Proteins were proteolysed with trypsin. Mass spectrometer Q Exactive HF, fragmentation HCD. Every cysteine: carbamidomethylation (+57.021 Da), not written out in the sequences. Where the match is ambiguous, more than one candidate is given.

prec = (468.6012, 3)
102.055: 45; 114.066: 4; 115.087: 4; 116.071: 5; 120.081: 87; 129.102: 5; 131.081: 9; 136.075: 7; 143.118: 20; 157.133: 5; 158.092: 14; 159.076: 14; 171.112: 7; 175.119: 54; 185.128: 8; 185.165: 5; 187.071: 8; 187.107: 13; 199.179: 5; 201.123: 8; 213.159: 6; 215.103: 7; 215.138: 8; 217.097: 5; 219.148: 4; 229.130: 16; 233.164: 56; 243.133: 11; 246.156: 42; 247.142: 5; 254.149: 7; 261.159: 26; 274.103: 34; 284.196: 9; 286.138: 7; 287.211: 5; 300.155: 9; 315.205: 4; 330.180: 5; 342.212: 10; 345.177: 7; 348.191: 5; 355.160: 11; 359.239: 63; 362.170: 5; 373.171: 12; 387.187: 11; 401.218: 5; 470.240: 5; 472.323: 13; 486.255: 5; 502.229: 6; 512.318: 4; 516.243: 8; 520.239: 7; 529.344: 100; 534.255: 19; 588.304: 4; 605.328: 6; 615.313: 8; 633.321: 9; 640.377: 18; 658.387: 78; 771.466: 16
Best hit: FLSADVLEGILAR, likely, 70%; else FLSADVLEAVLAR, unlikely, 25%
The evidence is split between these peptides.
Neutral mass: 1402.782 Da
Fragment matches, assuming the first: 175.119 is y(1); 246.156 is y(2); 359.239 is y(3); 472.323 is y(4); 529.344 is y(5); 658.387 is y(6); 771.466 is y(7); 261.159 is b(2); 348.191 is b(3); 534.255 is b(5); 633.321 is b(6); 158.092 is y(1)-NH3; 229.130 is y(2)-NH3; 342.212 is y(3)-NH3; 512.318 is y(5)-NH3; 640.377 is y(6)-H2O; 330.180 is b(3)-H2O; 401.218 is b(4)-H2O; 516.243 is b(5)-H2O; 615.313 is b(6)-H2O; 233.164 is a(2); 605.328 is a(6); 131.081 is int. SA-CO; 143.118 is int. GI-CO; 157.133 is int. LA-CO; 159.076 is int. SA; 171.112 is int. GI; 185.128 is int. LA; 185.165 is int. VL-CO; 187.071 is int. AD; 187.107 is int. DV-CO; 201.123 is int. LS; 213.159 is int. VL; 215.103 is int. DV; 215.138 is int. LE-CO; 243.133 is int. LE; 274.103 is int. SAD; 284.196 is int. GIL; 286.138 is int. ADV; 300.155 is int. LEG; 373.171 is int. SADV; 387.187 is int. LSAD; 102.055 is imm. E; 120.081 is imm. F